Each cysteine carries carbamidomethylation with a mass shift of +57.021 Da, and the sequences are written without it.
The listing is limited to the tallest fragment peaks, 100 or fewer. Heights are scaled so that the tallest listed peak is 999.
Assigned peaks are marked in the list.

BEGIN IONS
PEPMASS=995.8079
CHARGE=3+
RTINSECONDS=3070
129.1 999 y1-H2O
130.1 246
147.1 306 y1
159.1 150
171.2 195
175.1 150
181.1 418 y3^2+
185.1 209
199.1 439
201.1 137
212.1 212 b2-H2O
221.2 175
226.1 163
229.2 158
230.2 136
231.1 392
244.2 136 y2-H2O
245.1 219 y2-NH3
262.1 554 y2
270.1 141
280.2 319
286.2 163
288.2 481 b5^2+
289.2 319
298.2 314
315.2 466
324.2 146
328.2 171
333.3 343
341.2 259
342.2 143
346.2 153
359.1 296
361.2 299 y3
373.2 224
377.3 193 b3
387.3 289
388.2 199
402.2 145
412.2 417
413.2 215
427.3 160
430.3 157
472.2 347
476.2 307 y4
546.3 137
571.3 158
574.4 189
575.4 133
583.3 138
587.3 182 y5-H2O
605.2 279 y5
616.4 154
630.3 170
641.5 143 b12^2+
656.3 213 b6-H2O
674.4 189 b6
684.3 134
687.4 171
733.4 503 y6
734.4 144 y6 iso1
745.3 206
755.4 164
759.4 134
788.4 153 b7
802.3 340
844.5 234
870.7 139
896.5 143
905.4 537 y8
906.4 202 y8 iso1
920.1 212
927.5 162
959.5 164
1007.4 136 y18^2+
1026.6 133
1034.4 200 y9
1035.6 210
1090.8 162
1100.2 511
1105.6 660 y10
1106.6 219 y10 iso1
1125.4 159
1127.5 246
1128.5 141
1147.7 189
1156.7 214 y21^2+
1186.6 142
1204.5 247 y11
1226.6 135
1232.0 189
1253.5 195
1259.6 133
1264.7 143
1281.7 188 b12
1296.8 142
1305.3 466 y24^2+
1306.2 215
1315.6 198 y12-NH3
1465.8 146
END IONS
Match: KTFPTVNPSTGEVICQVAEGDKEDVDK with a sodium ion in place of a proton (+21.982 Da) (unlocalised) [0.90]
Protein match: Aldehyde dehydrogenase, mitochondrial (ALDH2, P05091); Location: 52-78; Protein's organism: Homo sapiens

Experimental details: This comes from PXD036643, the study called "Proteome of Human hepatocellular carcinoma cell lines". Derived from Homo sapiens. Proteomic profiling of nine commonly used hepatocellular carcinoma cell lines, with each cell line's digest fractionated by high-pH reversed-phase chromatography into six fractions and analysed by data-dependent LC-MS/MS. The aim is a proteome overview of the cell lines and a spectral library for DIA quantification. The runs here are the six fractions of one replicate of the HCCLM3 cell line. Recorded for this sample: run type: fraction series; strain: HCCLM3; material: cultured cells; health: hepatocellular carcinoma; medium: DMEM with 10% fetal bovine serum; extract: whole-cell lysate tryptic peptides, high-pH reversed-phase fractionated; fraction: 3. The peptides come from proteins digested with trypsin. The fragmentation method was HCD, and the measurements were made on Q Exactive HF. Fragment tolerance: 0.5 m/z.